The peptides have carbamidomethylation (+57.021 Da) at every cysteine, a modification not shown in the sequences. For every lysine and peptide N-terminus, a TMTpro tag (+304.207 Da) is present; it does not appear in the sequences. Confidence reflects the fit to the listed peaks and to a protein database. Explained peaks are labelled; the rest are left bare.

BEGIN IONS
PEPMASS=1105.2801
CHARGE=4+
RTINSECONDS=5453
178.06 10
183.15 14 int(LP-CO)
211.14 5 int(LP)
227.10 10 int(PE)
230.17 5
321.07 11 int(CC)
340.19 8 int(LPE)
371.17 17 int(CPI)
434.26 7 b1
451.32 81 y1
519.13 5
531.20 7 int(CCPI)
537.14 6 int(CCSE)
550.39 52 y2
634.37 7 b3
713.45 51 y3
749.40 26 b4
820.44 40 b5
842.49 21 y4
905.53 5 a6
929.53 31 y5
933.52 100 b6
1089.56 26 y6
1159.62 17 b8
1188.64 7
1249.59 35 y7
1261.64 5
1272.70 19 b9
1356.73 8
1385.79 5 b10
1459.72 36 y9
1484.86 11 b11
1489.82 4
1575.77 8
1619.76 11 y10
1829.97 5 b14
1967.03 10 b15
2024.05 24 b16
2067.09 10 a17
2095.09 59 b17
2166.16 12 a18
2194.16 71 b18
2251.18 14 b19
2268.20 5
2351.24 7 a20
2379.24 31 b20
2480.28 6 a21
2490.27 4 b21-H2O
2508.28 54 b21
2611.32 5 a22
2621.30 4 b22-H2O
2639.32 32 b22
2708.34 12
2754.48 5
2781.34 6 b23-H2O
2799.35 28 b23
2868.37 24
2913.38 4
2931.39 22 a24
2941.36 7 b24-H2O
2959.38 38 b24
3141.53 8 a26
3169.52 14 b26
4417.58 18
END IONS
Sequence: ESIDALPEILVTEDHGAVGQEMCCPICCSEYVK (prob. 99%)
Mods: only the fixed ones
Theoretical neutral mass: 4417.0905 Da
Precursor mass error: +0.2 ppm
Source protein: RING-type E3 ubiquitin transferase (Pja1, A0A8I6AEG5)
Observed mass: 4417.091 Da
Order not shown by the fragments: S2-I3, P7-E8, T12-D14, P25-I26

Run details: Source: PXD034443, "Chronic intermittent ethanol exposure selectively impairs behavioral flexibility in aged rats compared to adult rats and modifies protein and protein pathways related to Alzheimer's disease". Sample from Rattus norvegicus. Sample details: material: hippocampus; time: young adult (8 weeks old at start); tmt mix: ethanol gavage and water gavage rats; fraction: 15. The sample was digested using trypsin. The measurements were made on Q Exactive HF.